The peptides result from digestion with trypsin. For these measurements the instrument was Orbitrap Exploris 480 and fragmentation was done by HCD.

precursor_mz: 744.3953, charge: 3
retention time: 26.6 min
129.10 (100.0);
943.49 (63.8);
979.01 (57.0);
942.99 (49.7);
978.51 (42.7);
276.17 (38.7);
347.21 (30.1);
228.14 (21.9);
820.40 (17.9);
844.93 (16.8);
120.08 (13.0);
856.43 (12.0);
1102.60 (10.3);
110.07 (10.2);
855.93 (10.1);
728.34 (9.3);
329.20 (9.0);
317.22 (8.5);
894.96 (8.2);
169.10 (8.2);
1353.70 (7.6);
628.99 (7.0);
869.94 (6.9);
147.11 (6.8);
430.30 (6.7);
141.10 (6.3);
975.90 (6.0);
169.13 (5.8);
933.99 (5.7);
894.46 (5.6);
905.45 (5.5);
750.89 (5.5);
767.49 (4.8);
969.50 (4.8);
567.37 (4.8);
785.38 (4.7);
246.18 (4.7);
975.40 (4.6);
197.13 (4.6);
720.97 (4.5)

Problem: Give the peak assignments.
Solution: 147.11 -> y1 +K, 246.18 -> y2 +V, 317.22 -> y3 +A, 430.30 -> y4 +L, 567.37 -> y5 +H, 1102.60 -> y10, 1353.70 -> y13 +GGH, 750.89 -> y14^2+ +F, 844.93 -> y16^2+ +ST, 894.46 -> y17^2+ +V, 942.99 -> y18^2+ +P, 628.99 -> y18^3+, 978.51 -> y19^2+ +A, 276.17 -> b2 +FK, 347.21 -> b3 +A, 129.10 -> y1-H2O, 933.99 -> y18-H2O^2+, 969.50 -> y19-H2O^2+, 329.20 -> b3-H2O, 141.10 -> int(AP-CO), 169.10 -> int(AP), 169.13 -> int(PV-CO), 197.13 -> int(PV), 110.07 -> imm. H, 120.08 -> imm. F, 894.96 -> y17^2+ iso1, 943.49 -> y18^2+ iso1, 979.01 -> y19^2+ iso1

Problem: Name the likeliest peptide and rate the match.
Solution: FKAPVSTFGGHGYDSLHLAVK - almost certain, 99%